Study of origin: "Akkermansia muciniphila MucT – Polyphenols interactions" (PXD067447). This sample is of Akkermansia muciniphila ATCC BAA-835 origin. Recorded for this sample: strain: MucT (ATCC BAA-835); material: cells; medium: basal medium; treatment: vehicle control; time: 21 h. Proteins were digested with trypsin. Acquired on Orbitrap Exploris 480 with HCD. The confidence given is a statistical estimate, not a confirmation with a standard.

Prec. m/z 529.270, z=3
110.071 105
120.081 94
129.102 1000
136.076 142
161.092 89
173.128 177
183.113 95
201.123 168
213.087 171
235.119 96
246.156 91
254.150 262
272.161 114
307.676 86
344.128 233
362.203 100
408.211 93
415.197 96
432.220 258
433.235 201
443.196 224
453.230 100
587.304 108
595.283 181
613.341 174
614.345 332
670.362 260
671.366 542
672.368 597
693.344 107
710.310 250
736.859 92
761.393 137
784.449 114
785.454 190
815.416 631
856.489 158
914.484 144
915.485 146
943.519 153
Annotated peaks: 129.102 -> y1-18 | 173.128 -> a2 | 201.123 -> b2 | 587.304 -> y12^2 | 693.344 -> y14^2 | 110.071 -> imm(H) | 362.203 -> y4 | 183.113 -> b2-18 | 120.081 -> imm(F) | 736.859 -> y15^2
Candidates: {"LSPDHGTAFNLAGTGK": "fairly confident, 90%"}
Chemical formula: C69H108N20O23 | Calculated mass: 1584.7896 Da | Intensity explained: 25% | Bonds covered: 4 of 15 | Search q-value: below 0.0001 | From protein: 4-hydroxythreonine-4-phosphate dehydrogenase (Amuc_1477, B2UL26) | Residues: 254-269 | Neutral mass: 1584.788 Da
Likely also present: TSPHPALGIDYGEAR, 3+, precursor 528.60. Ions: 246.156 -> y2 | 432.220 -> y4 | 595.283 -> y5 | 710.310 -> y6 | 761.393 -> b8